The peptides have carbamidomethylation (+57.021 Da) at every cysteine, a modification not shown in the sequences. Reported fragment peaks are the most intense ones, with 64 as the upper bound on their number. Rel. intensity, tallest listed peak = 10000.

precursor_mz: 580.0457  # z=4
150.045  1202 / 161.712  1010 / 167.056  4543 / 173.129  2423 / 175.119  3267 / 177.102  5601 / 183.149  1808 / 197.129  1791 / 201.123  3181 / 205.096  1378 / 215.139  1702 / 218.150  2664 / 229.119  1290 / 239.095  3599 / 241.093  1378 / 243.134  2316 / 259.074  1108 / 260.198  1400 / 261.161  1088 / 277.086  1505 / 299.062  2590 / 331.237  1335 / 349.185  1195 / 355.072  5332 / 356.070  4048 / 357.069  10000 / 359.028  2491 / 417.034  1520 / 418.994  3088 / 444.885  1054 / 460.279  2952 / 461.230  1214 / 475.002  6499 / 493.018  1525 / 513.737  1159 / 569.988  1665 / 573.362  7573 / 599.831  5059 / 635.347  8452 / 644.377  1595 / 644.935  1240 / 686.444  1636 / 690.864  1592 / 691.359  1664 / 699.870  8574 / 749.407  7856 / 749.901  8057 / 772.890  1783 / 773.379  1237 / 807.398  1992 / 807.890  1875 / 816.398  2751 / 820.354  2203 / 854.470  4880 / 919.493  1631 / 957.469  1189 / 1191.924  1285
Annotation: 175.12 is y1, 177.10 is a2, 205.10 is b2, 569.99 is y15^3, 599.83 is y10^2, 635.35 is y11^2, 690.86 is y12-18^2, 691.36 is y12-17^2, 699.87 is y12^2, 749.41 is y13^2, 820.35 is b7, 854.47 is y15^2
Best hit: GFEM[Oxidation]EPIVEAGEERVPLKDR 90%
Mods: oxidation on M4
Formula: C100H161N27O34S
Precursor error: +5.0 ppm
Share of listed intensity explained: 31%
Neutral mass: 2316.154 Da

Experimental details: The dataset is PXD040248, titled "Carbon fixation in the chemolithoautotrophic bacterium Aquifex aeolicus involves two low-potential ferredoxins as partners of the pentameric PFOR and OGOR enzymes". Material from Aquifex aeolicus was analysed. The sample: strain: VF5; material: cells; medium: SME mineral medium with H2/CO2 and thiosulfate; time: late exponential phase; extract: soluble fraction. The protease here was trypsin. Note that the data were acquired on Q Exactive with HCD fragmentation.